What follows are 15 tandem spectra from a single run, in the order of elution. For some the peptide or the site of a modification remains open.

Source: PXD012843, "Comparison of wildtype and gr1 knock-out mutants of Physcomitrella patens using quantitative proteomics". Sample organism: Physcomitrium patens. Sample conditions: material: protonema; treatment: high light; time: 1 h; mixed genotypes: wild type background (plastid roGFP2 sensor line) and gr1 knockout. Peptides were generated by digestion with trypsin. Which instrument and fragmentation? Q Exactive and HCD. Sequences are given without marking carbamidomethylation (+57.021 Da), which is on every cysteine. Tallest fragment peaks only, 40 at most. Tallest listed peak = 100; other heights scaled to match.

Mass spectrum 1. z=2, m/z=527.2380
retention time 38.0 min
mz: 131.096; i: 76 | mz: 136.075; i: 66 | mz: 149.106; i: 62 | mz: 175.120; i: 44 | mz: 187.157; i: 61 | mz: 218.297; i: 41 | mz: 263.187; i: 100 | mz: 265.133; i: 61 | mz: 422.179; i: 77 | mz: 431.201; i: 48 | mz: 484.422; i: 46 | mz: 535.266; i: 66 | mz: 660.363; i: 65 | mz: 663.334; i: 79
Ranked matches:
1. SSTDGALSCR - 75%
What each peak is: y1 175.120, y3 422.179, y8-H2O^2 431.201, y4 535.266, y6 663.334

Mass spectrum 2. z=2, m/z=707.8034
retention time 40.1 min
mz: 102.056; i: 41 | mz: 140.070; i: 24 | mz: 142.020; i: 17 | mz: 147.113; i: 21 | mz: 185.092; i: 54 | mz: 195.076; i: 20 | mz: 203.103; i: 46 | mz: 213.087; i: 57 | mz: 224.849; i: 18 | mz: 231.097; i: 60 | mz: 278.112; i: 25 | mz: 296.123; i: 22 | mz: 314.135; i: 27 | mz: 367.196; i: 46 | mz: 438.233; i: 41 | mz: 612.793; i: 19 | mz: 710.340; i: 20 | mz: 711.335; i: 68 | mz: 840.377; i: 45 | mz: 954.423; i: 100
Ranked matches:
1. ETTENESAN[Deamidated]AGYK - 95%
Theoretical neutral mass: 1413.5896 Da
What each peak is: a1 102.056, y1 147.113, a2 203.103, b2-H2O 213.087, b2 231.097, b3-H2O 314.135, y3 367.196, y4 438.233, y7 711.335, y8 840.377, y9 954.423

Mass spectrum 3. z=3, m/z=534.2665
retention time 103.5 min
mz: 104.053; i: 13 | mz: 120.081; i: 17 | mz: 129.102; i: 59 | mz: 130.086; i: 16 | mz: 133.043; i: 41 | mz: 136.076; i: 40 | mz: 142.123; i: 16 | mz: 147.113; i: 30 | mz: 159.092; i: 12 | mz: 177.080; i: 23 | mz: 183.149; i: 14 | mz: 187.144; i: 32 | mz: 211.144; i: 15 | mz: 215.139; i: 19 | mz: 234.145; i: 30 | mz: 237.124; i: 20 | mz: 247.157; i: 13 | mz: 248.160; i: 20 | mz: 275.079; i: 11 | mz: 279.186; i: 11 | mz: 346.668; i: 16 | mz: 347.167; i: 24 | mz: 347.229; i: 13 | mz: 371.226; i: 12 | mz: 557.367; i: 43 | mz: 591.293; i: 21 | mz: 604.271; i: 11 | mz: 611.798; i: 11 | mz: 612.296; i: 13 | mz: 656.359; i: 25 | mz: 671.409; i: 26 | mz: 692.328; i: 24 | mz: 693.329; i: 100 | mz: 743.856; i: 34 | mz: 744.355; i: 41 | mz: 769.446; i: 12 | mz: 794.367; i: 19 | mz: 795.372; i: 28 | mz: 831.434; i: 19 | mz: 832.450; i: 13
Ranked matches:
1. ITYFQDRPDVMSK as its M+1 isotope - 99%
Theoretical neutral mass: 1598.7763 Da
What each peak is: imm(M) 104.053, imm(F) 120.081, y1-H2O 129.102, y1-NH3 130.086, imm(Y) 136.076, y1 147.113, a2 187.144, b2 215.139, y2 234.145, y10^2 611.798, y10^2 13C 612.296, y11^2 693.329, y12^2 743.856, y12^2 13C 744.355

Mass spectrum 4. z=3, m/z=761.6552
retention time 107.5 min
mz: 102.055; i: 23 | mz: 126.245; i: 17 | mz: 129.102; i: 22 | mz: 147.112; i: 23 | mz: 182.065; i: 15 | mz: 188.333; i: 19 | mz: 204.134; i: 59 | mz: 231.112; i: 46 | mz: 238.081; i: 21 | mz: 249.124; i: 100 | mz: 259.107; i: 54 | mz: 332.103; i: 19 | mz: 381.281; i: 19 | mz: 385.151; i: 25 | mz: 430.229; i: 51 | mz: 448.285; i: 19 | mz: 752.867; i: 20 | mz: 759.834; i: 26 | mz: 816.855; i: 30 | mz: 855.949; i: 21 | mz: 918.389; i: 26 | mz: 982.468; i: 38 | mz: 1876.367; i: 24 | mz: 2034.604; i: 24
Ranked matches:
1. EFGDTTNGCMSTGPHFNPEGK - 90%
Theoretical neutral mass: 2281.9368 Da
What each peak is: a1 102.055, y1-H2O 129.102, y1 147.112, y2 204.134, a2 249.124, b2-H2O 259.107, internal NGC 332.103, y4 430.229, y14^2 759.834, y15^2 816.855, y9 982.468

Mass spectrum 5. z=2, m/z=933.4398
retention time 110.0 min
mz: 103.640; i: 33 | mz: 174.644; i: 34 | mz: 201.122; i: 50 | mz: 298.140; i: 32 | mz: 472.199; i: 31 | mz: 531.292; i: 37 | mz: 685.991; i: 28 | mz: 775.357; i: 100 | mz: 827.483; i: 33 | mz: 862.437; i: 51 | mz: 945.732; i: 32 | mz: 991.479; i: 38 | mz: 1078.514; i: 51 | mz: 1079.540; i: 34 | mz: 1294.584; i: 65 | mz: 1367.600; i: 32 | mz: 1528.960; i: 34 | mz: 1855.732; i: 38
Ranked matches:
1. EVSPSASESETMVQEVR as its M+1 isotope - 90%
Theoretical neutral mass: 1863.8520 Da
What each peak is: a2 201.122, b3-H2O 298.140, internal PSASE 472.199, y14^2 775.357, y7 862.437, y8 991.479, y9 1078.514, y11 1294.584

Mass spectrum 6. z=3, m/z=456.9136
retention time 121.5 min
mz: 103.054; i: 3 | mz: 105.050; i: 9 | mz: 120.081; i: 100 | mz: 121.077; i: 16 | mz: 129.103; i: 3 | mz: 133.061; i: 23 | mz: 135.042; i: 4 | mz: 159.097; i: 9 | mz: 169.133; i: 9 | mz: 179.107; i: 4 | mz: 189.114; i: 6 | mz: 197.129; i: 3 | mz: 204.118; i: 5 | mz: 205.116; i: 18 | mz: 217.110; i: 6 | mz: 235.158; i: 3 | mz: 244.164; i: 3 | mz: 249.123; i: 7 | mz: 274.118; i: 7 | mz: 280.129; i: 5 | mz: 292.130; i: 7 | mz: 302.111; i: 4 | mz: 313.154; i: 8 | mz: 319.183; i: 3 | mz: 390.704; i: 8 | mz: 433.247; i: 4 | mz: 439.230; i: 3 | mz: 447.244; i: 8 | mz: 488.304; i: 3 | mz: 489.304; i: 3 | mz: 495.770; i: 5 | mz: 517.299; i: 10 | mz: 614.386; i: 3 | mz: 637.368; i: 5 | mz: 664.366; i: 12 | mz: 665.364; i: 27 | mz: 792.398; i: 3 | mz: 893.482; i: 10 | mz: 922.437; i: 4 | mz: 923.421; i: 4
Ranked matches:
1. KGGTEHLGLPVFN - 75%
What each peak is: imm(F) 120.081, y1 133.061, internal PV-CO 169.133, internal PV 197.129, y2 280.129, b8^2 390.704, b9^2 447.244, b10^2 495.770, b9 893.482

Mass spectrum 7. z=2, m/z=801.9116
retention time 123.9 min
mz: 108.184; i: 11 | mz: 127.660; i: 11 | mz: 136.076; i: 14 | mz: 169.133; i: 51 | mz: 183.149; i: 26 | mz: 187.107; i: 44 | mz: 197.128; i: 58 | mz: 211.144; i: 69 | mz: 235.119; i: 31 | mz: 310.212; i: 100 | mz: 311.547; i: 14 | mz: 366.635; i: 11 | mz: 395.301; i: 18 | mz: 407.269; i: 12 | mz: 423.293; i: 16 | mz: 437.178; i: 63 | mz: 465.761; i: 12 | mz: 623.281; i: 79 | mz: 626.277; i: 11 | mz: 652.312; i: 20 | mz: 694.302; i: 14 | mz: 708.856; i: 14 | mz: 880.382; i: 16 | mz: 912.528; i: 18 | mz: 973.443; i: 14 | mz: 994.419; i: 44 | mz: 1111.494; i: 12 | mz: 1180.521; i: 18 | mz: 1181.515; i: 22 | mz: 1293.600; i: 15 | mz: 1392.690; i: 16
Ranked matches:
1. IPVISNVDAAPHSDPA - 90%
Theoretical neutral mass: 1601.8049 Da
What each peak is: internal PV-CO 169.133, a2 183.149, y2 187.107, internal PV 197.128, b2 211.144, internal PH 235.119, b3 310.212, a4 395.301, b4 423.293, internal PHSD 437.178, y6 623.281, y7 694.302, b14^2 708.856, y9 880.382, y12 1180.521, y12 13C 1181.515, y13 1293.600, y14 1392.690

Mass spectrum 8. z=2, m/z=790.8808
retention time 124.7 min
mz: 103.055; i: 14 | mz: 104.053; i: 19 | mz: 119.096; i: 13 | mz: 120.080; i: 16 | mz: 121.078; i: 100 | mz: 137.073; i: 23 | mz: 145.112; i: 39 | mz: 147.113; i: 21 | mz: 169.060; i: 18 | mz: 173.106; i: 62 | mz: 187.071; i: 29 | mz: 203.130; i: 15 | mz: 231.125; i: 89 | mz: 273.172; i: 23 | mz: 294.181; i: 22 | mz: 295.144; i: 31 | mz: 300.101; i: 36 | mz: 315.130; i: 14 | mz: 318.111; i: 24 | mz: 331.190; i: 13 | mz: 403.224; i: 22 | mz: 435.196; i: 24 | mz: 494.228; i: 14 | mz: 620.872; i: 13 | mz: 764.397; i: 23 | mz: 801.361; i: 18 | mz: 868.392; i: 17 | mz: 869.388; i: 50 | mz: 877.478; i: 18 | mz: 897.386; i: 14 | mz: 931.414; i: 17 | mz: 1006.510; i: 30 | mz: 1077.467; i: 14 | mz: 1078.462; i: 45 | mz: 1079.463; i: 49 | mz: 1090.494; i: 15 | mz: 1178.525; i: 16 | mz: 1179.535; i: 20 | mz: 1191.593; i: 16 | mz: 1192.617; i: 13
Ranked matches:
1. EGMAGQELGDQAVFK as its M+1 isotope - 99%
Theoretical neutral mass: 1578.7348 Da
What each peak is: imm(M) 104.053, imm(F) 120.080, y1 147.113, b2-H2O 169.060, b2 187.071, y2 294.181, b3-H2O 300.101, internal GQE 315.130, b3 318.111, y7 764.397, y8 877.478, y9 1006.510, y11 1191.593

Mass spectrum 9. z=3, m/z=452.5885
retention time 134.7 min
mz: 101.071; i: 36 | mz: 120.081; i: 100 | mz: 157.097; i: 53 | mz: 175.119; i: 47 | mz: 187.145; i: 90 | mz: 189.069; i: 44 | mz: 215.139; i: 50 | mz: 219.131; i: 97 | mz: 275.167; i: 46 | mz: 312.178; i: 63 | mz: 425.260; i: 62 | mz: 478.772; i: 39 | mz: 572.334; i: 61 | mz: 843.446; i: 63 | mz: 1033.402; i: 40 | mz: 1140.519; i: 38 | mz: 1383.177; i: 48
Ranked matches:
1. SPTIIGDVFIHR as its M+1 isotope - 99%
Theoretical neutral mass: 1353.7405 Da
What each peak is: imm(F) 120.081, a2 157.097, y1 175.119, internal TI-CO 187.145, internal TI 215.139, y2 312.178, y3 425.260, y8^2 478.772, y4 572.334, y7 843.446

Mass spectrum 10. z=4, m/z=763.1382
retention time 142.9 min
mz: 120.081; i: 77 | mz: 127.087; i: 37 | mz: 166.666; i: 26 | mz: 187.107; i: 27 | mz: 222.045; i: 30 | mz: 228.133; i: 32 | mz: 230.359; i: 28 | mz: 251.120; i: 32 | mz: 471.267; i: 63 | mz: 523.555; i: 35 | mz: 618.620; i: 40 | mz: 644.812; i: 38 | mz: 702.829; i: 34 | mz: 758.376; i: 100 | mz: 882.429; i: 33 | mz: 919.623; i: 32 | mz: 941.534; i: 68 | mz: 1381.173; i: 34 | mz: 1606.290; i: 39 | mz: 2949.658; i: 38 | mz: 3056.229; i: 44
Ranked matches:
1. VSHLTHQQNWGNLFTASGEPNEEVLLK as its M+1 isotope - 60%
What each peak is: imm(F) 120.081, b2 187.107, internal NL 228.133, y8^2 471.267, b11^2 644.812, b13^2 758.376, b15^2 882.429, y8 941.534

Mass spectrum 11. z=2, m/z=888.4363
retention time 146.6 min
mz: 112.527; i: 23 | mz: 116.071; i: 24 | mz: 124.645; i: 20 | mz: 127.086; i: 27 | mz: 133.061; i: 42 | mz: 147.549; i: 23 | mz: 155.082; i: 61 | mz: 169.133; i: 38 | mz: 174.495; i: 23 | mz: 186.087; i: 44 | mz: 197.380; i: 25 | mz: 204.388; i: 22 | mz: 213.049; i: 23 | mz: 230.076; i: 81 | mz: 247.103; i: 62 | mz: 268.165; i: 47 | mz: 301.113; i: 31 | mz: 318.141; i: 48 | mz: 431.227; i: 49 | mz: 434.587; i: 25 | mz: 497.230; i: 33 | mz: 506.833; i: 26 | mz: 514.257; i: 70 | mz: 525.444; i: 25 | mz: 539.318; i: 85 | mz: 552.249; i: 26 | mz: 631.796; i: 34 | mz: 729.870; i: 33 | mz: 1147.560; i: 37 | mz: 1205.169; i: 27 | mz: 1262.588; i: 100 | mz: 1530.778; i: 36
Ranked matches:
1. GPLENLSDHLADPVANN - 90%
Theoretical neutral mass: 1774.8486 Da
What each peak is: a2 127.086, y1 133.061, b2 155.082, internal AN 186.087, y2-NH3 230.076, y2 247.103, b3 268.165, y3-NH3 301.113, y3 318.141, y5-NH3 497.230, y5 514.257, b12^2 631.796, b14^2 729.870, b11 1147.560, b12 1262.588

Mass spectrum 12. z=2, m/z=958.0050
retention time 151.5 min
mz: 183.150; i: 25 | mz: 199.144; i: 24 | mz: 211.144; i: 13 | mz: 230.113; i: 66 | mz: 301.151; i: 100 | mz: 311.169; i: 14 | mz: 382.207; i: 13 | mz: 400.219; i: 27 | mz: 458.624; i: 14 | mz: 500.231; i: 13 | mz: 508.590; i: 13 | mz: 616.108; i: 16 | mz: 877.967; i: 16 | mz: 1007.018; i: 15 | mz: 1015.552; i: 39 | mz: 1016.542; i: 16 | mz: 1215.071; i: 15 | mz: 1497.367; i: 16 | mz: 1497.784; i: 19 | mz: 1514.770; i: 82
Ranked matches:
1. SAAAVPISSDPIMIGVEEK as its M+1 isotope - 60%
What each peak is: internal PI-CO 183.150, internal PI 211.144, b3 230.113, b4 301.151, b5-H2O 382.207, b5 400.219, internal PISSD 500.231, y9 1015.552, y14 1514.770

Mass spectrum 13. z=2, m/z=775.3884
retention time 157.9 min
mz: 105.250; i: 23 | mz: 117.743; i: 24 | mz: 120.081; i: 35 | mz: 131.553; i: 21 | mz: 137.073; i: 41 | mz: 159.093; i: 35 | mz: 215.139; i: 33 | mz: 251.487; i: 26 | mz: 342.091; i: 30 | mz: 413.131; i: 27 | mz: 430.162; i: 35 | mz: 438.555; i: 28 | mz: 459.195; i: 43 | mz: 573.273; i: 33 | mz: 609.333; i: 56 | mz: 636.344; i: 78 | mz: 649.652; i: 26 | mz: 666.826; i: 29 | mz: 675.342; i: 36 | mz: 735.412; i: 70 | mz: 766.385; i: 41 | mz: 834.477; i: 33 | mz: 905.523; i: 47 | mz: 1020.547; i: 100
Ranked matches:
1. QDDAVDAVVGYLQR as its M+1 isotope - 90%
Theoretical neutral mass: 1547.7580 Da
What each peak is: b3-NH3 342.091, b4-NH3 413.131, b4 430.162, y5 636.344, y6 735.412, p-NH3^2 766.385, y7 834.477, y8 905.523, y9 1020.547

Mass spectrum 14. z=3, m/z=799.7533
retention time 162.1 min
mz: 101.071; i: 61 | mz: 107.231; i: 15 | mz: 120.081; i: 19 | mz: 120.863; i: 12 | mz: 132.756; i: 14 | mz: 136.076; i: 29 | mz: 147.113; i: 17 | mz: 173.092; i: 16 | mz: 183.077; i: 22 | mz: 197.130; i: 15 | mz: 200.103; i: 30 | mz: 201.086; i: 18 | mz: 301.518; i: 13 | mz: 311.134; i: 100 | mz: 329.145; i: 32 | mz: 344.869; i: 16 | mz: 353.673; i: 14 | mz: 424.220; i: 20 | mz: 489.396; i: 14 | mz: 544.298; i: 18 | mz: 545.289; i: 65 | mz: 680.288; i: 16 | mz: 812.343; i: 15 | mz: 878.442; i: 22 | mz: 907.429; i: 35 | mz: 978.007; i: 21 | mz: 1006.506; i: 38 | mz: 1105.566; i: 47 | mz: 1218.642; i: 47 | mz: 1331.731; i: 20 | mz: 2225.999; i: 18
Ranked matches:
1. EAQLAQFNYILVVGEEETSKK as its M+1 isotope - 90%
Theoretical neutral mass: 2395.2271 Da
What each peak is: imm(Q) 101.071, imm(F) 120.081, imm(Y) 136.076, y1 147.113, a2 173.092, b2-H2O 183.077, internal AQ 200.103, b2 201.086, b3-H2O 311.134, b3 329.145, b4-H2O 424.220, y8 907.429, y17^2 978.007, y9 1006.506, y10 1105.566, y11 1218.642, y12 1331.731

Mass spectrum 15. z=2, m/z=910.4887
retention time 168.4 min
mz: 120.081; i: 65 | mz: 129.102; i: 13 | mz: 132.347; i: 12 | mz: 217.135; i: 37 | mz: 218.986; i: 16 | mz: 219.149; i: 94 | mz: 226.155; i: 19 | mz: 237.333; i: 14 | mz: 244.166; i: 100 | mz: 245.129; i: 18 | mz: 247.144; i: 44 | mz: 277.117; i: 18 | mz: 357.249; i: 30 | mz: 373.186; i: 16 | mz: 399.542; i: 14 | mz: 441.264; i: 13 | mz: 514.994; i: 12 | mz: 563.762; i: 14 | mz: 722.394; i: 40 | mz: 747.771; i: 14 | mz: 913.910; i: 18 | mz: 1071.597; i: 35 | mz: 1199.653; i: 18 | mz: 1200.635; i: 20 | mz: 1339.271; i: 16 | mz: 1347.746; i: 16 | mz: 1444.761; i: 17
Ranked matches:
1. VFEPFQDANTSLLLPK as its M+1 isotope - 90%
Theoretical neutral mass: 1817.9564 Da
What each peak is: imm(F) 120.081, y1-H2O 129.102, internal PF-CO 217.135, a2 219.149, y2-H2O 226.155, y2 244.166, internal PF 245.129, b2 247.144, internal FE 277.117, y3 357.249, internal PFQ 373.186, y13^2 722.394, y10 1071.597, y11 1199.653